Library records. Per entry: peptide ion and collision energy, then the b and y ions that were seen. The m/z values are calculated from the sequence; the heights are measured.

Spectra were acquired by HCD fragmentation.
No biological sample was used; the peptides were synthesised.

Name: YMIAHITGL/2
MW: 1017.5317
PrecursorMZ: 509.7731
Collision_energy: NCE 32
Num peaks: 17
132.102 63 y1
189.123 58 y2
290.171 20 y3
295.111 77 b2
308.649 3 b5(2+)
362.721 2 y7(2+)
403.255 9 y4
408.195 10 b3
479.232 6 b4
540.314 65 y5
611.351 61 y6
616.291 45 b5
724.435 100 y7
729.375 20 b6
830.423 11 b7
855.476 47 y8
887.444 11 b8

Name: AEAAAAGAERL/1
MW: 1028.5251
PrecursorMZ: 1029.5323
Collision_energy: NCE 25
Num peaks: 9
288.203 38 y2
414.198 5 b5
485.235 4 b6
542.257 4 b7
613.294 8 b8
616.341 6 y6
742.337 7 b9
829.453 100 y9
898.438 24 b10

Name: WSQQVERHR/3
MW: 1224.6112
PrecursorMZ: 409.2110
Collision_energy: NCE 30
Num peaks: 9
175.119 23 y1
234.643 3 y3(2+)
274.119 2 b2
299.164 2 y4(2+)
312.178 6 y2
348.699 5 y5(2+)
412.728 10 y6(2+)
476.757 20 y7(2+)
520.273 100 y8(2+)

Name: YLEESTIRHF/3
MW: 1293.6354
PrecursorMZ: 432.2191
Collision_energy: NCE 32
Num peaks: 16
166.086 66 y1
277.155 12 b2
286.669 2 y4(2+)
303.145 26 y2
337.193 6 y5(2+)
380.709 16 y6(2+)
445.230 12 y7(2+)
459.246 42 y3
509.751 16 y8(2+)
566.293 9 y9(2+)
572.330 39 y4
673.378 33 y5
760.410 100 y6
836.404 4 b7
889.453 59 y7
1018.495 20 y8

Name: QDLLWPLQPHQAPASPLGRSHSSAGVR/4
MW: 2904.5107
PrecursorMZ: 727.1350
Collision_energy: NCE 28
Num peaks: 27
175.119 2 y1
244.093 12 b2
357.177 21 b3
470.261 8 b4
493.599 1 y15(3+)
605.650 2 y18(3+)
612.334 2 y12(2+)
638.001 12 y19(3+)
656.340 4 b5
680.688 4 y20(3+)
691.368 1 y14(2+)
713.369 2 y7
718.382 7 y21(3+)
739.895 13 y15(2+)
750.733 100 y22(3+)
775.413 9 y16(2+)
812.760 46 y23(3+)
839.443 6 y17(2+)
850.454 6 y24(3+)
888.149 4 y25(3+)
907.972 1 y18(2+)
926.491 2 y26(3+)
956.498 20 y19(2+)
956.502 20 y9
1020.528 2 y20(2+)
1125.596 3 y22(2+)
1126.608 2 y11

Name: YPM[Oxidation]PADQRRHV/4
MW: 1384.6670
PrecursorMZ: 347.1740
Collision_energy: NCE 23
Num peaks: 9
232.474 22 y5(3+)
348.207 90 y5(2+)
405.720 72 y6(2+)
408.159 14 b3
408.208 72 y10(3+)
441.239 25 y7(2+)
489.765 100 y8(2+)
505.212 13 b4
563.283 12 y9(2+)

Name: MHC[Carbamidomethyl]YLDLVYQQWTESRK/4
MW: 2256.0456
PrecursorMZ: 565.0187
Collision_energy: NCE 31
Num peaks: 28
147.113 3 y1
269.107 22 b2
303.214 1 y2
353.146 3 b5(2+)
390.246 12 y3
403.711 1 y6(2+)
409.204 5 y9(3+)
410.659 8 b6(2+)
429.137 25 b3
467.202 4 b7(2+)
467.741 7 y7(2+)
519.289 10 y4
531.770 15 y8(2+)
592.201 33 b4
613.302 100 y9(2+)
620.336 25 y5
662.836 45 y10(2+)
705.285 11 b5
719.378 14 y11(2+)
776.891 21 y12(2+)
806.416 29 y6
820.312 51 b6
933.396 26 b7
934.474 38 y7
1032.464 4 b8
1062.533 9 y8
1063.510 5 y16(2+)
1225.596 6 y9

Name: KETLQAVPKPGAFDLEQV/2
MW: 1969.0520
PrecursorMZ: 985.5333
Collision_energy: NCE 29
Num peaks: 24
118.086 2 y1
246.145 13 y2
258.145 8 b2
359.193 6 b3
375.187 4 y3
472.277 9 b4
600.335 13 b5
671.372 23 b6
684.388 2 b13(2+)
741.901 18 b14(2+)
750.367 3 y6
770.441 100 b7
798.443 13 b15(2+)
806.441 3 y15(2+)
862.965 28 b16(2+)
926.994 40 b17(2+)
975.478 36 y9
995.588 8 b9
1103.573 5 y10
1200.626 68 y11
1220.700 3 b12
1299.694 9 y12
1370.731 8 y13
1498.790 2 y14

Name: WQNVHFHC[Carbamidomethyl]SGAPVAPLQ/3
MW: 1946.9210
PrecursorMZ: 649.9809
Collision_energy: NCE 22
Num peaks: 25
147.076 32 y1
260.160 5 y2
315.145 1 b2
357.213 49 y3
428.250 5 y4
429.188 1 b3
528.257 1 b4
555.240 1 b8(2+)
624.372 1 y6
627.267 1 b10(2+)
662.786 16 b11(2+)
665.315 1 b5
711.312 5 b12(2+)
760.846 23 b13(2+)
796.365 100 b14(2+)
812.384 1 b6
844.891 7 b15(2+)
901.433 22 b16(2+)
949.443 1 b7
1109.473 1 b8
1196.505 1 b9
1253.527 1 b10
1324.564 5 b11
1520.685 1 b13
1591.722 1 b14

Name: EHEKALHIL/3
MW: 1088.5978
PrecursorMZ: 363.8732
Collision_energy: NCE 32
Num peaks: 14
132.102 100 y1
245.186 17 y2
267.109 88 b2
382.245 17 y3
396.151 23 b3
423.217 15 b7(2+)
479.759 5 b8(2+)
480.785 3 y8(2+)
495.329 6 y4
524.246 5 b4
566.366 7 y5
595.283 5 b5
708.367 6 b6
845.426 4 b7